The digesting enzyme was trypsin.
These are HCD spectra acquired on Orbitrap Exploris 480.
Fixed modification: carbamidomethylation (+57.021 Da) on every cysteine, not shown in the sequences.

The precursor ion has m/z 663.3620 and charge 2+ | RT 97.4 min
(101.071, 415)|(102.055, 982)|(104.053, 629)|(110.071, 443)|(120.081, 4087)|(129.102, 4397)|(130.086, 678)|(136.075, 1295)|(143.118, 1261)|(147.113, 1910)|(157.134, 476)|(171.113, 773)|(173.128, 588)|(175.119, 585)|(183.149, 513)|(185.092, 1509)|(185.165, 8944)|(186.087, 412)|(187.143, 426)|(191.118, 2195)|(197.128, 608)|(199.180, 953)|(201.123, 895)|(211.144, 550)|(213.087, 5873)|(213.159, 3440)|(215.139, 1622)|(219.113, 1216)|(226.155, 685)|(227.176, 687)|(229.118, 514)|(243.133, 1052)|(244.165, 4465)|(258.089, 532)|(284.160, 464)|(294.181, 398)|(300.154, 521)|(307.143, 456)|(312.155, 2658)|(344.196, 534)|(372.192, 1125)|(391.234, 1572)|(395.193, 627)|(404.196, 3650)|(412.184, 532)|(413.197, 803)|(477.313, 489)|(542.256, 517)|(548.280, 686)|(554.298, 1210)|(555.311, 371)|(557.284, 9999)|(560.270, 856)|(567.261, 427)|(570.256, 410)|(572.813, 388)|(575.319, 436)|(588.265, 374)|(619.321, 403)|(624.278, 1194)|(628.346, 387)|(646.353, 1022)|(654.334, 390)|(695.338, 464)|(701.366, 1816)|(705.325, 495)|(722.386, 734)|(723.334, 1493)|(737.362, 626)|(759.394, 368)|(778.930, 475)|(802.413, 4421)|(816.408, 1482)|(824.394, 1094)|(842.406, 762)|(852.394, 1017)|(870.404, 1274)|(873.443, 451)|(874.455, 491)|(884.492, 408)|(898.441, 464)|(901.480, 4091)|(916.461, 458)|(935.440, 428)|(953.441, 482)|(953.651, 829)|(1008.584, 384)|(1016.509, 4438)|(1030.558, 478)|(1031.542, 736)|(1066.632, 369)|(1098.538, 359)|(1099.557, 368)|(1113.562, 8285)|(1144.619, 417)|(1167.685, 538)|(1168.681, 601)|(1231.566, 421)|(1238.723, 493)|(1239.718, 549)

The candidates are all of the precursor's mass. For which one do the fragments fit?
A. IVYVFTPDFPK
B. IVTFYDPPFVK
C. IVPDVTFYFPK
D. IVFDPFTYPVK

C, namely IVPDVTFYFPK. Number of matched b and y ions: 6 for A, 5 for B, 11 for C and 4 for D.

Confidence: 99%
What each peak is: 120.08 [imm. F] | 129.10 [y1-H2O] | 130.09 [y1-NH3] | 136.08 [imm. Y] | 147.11 [y1] | 173.13 [int(VT-CO)] | 185.09 [int(PD-CO)] | 185.17 [a2] | 197.13 [int(VP)] | 201.12 [int(VT)] | 213.09 [int(PD)] | 213.16 [b2] | 226.16 [y2-H2O] | 244.17 [y2] | 312.16 [int(VPD)] | 391.23 [y3] | 412.18 [int(TFY)] | 548.28 [y9-H2O 2+] | 554.30 [y4] | 557.28 [y9 2+] | 560.27 [int(PDVTF)] | 701.37 [y5] | 723.33 [int(PDVTFY)] | 802.41 [y6] | 901.48 [y7] | 1016.51 [y8] | 1113.56 [y9]